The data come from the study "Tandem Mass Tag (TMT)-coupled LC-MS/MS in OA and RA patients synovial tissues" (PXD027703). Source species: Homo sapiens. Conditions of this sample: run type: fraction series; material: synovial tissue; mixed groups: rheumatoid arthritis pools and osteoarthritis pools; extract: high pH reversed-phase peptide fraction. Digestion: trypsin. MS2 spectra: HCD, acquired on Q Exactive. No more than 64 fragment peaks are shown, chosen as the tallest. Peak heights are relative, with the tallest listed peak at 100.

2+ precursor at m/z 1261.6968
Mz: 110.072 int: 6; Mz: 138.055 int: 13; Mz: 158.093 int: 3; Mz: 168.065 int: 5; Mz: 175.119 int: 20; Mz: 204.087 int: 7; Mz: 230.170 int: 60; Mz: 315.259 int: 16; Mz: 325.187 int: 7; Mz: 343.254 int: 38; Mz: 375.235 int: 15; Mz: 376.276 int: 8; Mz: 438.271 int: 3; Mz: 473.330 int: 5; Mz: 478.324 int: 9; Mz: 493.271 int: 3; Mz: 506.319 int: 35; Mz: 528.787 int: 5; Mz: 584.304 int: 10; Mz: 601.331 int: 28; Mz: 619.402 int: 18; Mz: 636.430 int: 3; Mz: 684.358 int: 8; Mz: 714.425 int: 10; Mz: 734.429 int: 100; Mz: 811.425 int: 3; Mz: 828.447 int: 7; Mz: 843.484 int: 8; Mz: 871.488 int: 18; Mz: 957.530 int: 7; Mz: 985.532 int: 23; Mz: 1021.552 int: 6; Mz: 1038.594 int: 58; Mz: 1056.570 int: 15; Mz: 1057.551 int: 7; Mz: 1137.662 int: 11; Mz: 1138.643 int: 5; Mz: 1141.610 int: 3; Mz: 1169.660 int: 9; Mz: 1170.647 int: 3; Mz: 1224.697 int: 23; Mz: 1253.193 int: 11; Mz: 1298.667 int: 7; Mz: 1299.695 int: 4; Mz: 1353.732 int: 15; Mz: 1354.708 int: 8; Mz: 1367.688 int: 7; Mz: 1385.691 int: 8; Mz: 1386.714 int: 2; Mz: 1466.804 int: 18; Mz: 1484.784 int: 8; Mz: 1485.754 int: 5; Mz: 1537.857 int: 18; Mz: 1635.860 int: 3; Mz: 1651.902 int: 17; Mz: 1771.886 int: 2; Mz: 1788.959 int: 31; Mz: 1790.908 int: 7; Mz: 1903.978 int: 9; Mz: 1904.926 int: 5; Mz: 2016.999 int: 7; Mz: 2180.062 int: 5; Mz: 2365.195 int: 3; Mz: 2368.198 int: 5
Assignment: (tmt)-LYLDHNALESVPLNLPESLR - confident
Modified residues: a TMT 6/10/11-plex tag on the N-terminus
Molecular formula: C111[13C]4H185N28[15N]O34
Backbone bonds with an ion: 14 of 19
Source protein: Mimecan (OGN, P20774)
Precursor neutral mass: 2521.379 Da
Peptide ends: one end was not made by the enzyme
Stretches of unproven order: P12-L15, P16-E17, S18-L19
Peaks accounted for:
Mz: 110.072 int: 6 annotation: imm(H); Mz: 138.055 int: 13 annotation: ?; Mz: 158.093 int: 3 annotation: y1-17; Mz: 168.065 int: 5 annotation: ?; Mz: 175.119 int: 20 annotation: y1; Mz: 204.087 int: 7 annotation: ?; Mz: 230.170 int: 60 annotation: tag ion; Mz: 315.259 int: 16 annotation: a1; Mz: 325.187 int: 7 annotation: internal PLN; Mz: 343.254 int: 38 annotation: b1; Mz: 375.235 int: 15 annotation: y3; Mz: 376.276 int: 8 annotation: ?; Mz: 438.271 int: 3 annotation: internal PLNL; Mz: 473.330 int: 5 annotation: ?; Mz: 478.324 int: 9 annotation: a2; Mz: 493.271 int: 3 annotation: ?; Mz: 506.319 int: 35 annotation: b2; Mz: 528.787 int: 5 annotation: ?; Mz: 584.304 int: 10 annotation: y5-17; Mz: 601.331 int: 28 annotation: y5; Mz: 619.402 int: 18 annotation: b3; Mz: 636.430 int: 3 annotation: ?; Mz: 684.358 int: 8 annotation: b10-18^2+; Mz: 714.425 int: 10 annotation: ?; Mz: 734.429 int: 100 annotation: b4; Mz: 811.425 int: 3 annotation: y7-17; Mz: 828.447 int: 7 annotation: ?; Mz: 843.484 int: 8 annotation: ?; Mz: 871.488 int: 18 annotation: b5; Mz: 957.530 int: 7 annotation: a6; Mz: 985.532 int: 23 annotation: b6; Mz: 1021.552 int: 6 annotation: ?; Mz: 1038.594 int: 58 annotation: y9; Mz: 1056.570 int: 15 annotation: b7; Mz: 1057.551 int: 7 annotation: ?; Mz: 1137.662 int: 11 annotation: y10; Mz: 1138.643 int: 5 annotation: ?; Mz: 1141.610 int: 3 annotation: ?; Mz: 1169.660 int: 9 annotation: b8; Mz: 1170.647 int: 3 annotation: ?; Mz: 1224.697 int: 23 annotation: y11; Mz: 1253.193 int: 11 annotation: ?; Mz: 1298.667 int: 7 annotation: ?; Mz: 1299.695 int: 4 annotation: ?; Mz: 1353.732 int: 15 annotation: y12; Mz: 1354.708 int: 8 annotation: ?; Mz: 1367.688 int: 7 annotation: ?; Mz: 1385.691 int: 8 annotation: ?; Mz: 1386.714 int: 2 annotation: ?; Mz: 1466.804 int: 18 annotation: ?; Mz: 1484.784 int: 8 annotation: b11; Mz: 1485.754 int: 5 annotation: ?; Mz: 1537.857 int: 18 annotation: y14; Mz: 1635.860 int: 3 annotation: ?; Mz: 1651.902 int: 17 annotation: y15; Mz: 1771.886 int: 2 annotation: ?; Mz: 1788.959 int: 31 annotation: y16; Mz: 1790.908 int: 7 annotation: ?; Mz: 1903.978 int: 9 annotation: y17; Mz: 1904.926 int: 5 annotation: ?; Mz: 2016.999 int: 7 annotation: ?; Mz: 2180.062 int: 5 annotation: ?; Mz: 2365.195 int: 3 annotation: ?; Mz: 2368.198 int: 5 annotation: ?